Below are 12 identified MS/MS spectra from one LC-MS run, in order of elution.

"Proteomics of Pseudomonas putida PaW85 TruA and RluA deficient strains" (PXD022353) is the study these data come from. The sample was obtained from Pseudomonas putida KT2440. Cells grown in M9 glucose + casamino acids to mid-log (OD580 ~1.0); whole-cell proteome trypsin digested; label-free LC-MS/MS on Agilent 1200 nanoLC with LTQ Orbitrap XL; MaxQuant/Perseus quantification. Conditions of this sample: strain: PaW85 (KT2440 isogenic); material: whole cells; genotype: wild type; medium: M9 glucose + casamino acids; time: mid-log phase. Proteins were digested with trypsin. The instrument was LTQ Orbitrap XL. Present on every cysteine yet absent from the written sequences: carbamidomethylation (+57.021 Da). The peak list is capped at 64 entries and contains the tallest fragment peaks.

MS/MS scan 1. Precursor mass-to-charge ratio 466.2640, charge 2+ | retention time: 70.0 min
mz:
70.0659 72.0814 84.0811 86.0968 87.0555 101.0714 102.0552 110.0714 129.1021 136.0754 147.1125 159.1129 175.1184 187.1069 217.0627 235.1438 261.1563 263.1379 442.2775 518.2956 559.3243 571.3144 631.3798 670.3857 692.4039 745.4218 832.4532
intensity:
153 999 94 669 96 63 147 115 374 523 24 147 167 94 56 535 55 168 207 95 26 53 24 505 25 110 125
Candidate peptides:
1) VSNLETIR | 99%
Matched peaks: y1 175.1184; y4 518.2956; y5 631.3798; y6 745.4218; y7 832.4532; b2 187.1069; a2 159.1129; imm V 72.0814; imm L/I 86.0968; imm N 87.0555; imm E 102.0552

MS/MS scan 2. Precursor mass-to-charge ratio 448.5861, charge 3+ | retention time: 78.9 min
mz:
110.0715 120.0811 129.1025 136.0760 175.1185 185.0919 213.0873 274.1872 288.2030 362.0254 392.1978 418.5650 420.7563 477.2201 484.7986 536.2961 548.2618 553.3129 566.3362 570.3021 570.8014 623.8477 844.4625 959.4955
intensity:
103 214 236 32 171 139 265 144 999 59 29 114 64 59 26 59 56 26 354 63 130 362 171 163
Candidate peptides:
1) PDYKAPLRDIR | 99%
Matched peaks: y1 175.1185; y2 288.2030; y7++ 420.7563; y8++ 484.7986; y9++ 566.3362; y10++ 623.8477; b2 213.0873; a2 185.0919; imm Y 136.0760

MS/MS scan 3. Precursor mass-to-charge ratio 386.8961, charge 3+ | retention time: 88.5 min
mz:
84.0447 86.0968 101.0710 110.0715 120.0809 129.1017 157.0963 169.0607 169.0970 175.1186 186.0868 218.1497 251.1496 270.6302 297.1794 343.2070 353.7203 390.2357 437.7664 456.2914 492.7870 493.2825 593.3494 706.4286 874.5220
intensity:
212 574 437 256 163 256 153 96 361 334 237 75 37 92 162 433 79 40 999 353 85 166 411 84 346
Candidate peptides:
1) VGQPALHLPAR | 99%
Matched peaks: y1 175.1186; y3 343.2070; y4 456.2914; y5 593.3494; y5++ 297.1794; y6 706.4286; y6++ 353.7203; y8 874.5220; y8++ 437.7664; b2 157.0963; b10++ 492.7870; y9-NH3++ 493.2825; a2 129.1017; internal PA 169.0970; internal GQ 186.0868; internal LH 251.1496; imm Q-NH3 84.0447; imm L/I 86.0968; imm Q 101.0710; imm H 110.0715

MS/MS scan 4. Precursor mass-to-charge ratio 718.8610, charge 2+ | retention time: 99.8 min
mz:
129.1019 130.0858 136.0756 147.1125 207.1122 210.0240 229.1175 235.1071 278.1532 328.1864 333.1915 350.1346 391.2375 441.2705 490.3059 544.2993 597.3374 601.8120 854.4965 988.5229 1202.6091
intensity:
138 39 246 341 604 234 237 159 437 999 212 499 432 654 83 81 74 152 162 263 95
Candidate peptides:
1) AYDVNNGKELWK | 90%
Matched peaks: y1 147.1125; y2 333.1915; y8 988.5229; y9++ 544.2993; y10 1202.6091; y10++ 601.8120; b2 235.1071; b3 350.1346; y1-H2O 129.1019; y1-NH3 130.0858; a2 207.1122; imm Y 136.0756

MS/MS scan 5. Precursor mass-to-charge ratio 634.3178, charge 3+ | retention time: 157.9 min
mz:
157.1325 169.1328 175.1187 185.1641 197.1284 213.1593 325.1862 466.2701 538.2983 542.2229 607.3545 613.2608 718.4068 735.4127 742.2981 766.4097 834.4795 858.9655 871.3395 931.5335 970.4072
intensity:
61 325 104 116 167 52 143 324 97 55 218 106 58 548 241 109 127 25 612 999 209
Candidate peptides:
1) HLCMAEEVPVQSFVVR | 99%
Matched peaks: y1 175.1187; y5 607.3545; y6 735.4127; y7 834.4795; y8 931.5335; y8++ 466.2701; b4 542.2229; b5 613.2608; b6 742.2981; b7 871.3395; b8 970.4072; internal VP-CO 169.1328; internal VP 197.1284; internal PVQ 325.1862

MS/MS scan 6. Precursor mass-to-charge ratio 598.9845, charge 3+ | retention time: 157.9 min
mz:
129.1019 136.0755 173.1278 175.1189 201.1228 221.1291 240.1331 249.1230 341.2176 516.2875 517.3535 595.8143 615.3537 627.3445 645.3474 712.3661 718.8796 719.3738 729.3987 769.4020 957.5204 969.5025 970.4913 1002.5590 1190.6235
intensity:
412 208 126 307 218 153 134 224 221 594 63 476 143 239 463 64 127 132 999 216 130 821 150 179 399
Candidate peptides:
1) GTVTFVGMEENITIKR | 90%
Matched peaks: y1 175.1189; y8 1002.5590; y10 1190.6235; y10++ 595.8143; y11++ 645.3474; y12++ 718.8796; y13++ 769.4020; b3-H2O 240.1331

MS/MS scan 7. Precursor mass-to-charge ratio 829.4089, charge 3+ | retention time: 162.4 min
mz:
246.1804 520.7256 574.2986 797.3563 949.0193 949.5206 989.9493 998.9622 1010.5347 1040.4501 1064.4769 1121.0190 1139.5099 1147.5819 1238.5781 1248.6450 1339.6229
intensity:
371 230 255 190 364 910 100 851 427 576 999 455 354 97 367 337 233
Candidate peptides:
1) RFDSYQNEVVTHFNSTAMLVK | 90%
Matched peaks: y2 246.1804; y9 1010.5347; y10 1147.5819; y10++ 574.2986; y11 1248.6450; b6 797.3563; b8 1040.4501; b8++ 520.7256; b9 1139.5099; b10 1238.5781; b11 1339.6229; b17++ 998.9622; b18++ 1064.4769; b19++ 1121.0190; b17-H2O++ 989.9493

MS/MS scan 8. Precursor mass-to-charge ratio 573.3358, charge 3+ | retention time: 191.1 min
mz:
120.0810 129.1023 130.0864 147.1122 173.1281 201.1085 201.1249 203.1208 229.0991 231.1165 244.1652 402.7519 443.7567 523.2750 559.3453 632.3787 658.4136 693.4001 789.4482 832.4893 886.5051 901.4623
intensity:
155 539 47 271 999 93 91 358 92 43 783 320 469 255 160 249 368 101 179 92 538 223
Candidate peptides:
1) SIKDKFLPMVVEALK | 90%
Matched peaks: y1 147.1122; y5 559.3453; y6 658.4136; y7 789.4482; y8 886.5051; y8++ 443.7567; b2 201.1249; b7 832.4893; y1-H2O 129.1023; y1-NH3 130.0864; a2 173.1281; internal MV-CO 203.1208; internal PM 229.0991; internal MV 231.1165; imm F 120.0810

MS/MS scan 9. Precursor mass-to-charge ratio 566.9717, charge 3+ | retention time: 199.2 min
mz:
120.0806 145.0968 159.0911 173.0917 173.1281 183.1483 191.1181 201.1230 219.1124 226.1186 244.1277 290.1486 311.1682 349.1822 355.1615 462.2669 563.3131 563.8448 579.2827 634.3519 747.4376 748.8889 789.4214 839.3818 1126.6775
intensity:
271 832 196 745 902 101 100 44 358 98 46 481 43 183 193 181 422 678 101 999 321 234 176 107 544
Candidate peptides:
1) ANGLEPQELIATISSR | 90%
Matched peaks: y3 349.1822; y4 462.2669; y5 563.3131; y6 634.3519; y7 747.4376; b8 839.3818; internal EPQ 355.1615

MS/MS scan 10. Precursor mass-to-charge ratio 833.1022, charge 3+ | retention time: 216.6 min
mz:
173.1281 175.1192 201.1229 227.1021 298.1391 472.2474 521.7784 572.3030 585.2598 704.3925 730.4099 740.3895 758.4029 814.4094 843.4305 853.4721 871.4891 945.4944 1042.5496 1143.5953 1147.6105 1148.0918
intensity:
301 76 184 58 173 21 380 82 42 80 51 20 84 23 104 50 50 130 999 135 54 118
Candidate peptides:
1) VTVTSAQAIPEAWTPGSAAEELLR | 90%
Matched peaks: y1 175.1192; y6 730.4099; y9 945.4944; y10 1042.5496; y10++ 521.7784; y11 1143.5953; y11++ 572.3030; b2 201.1229; b8 758.4029; b9 871.4891; b8-H2O 740.3895; b9-H2O 853.4721; a2 173.1281; internal PE 227.1021; internal PEA 298.1391

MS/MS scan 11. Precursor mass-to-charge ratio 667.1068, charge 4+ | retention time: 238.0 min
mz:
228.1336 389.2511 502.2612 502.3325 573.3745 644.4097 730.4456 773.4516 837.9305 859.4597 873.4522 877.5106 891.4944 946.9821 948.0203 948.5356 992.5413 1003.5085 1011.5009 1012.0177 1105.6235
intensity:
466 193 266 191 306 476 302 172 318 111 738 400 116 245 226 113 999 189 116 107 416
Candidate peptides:
1) YIERENLGDRFPLAAFEAALLTR | 90%
Matched peaks: y3 389.2511; y4 502.3325; y5 573.3745; y6 644.4097; y7 773.4516; b14++ 837.9305; b15++ 873.4522; b16++ 946.9821; b17++ 1011.5009; internal NL 228.1336

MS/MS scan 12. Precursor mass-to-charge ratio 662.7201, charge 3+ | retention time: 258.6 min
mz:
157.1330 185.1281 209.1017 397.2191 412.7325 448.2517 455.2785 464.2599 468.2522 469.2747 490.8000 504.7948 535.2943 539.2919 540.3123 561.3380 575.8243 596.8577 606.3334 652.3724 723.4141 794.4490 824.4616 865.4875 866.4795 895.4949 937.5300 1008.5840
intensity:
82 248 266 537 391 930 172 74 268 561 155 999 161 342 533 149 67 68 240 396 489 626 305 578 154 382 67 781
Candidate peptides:
1) RKPEELALAIAAAIAAHAGL | 99%
Matched peaks: y4 397.2191; y5 468.2522; y6 539.2919; y7 652.3724; y8 723.4141; y9 794.4490; y10 865.4875; b7 824.4616; b7++ 412.7325; b8++ 469.2747; b9 1008.5840; b9++ 504.7948; b10++ 561.3380; b11++ 596.8577; internal LA-CO 157.1330; internal LA 185.1281; internal AH 209.1017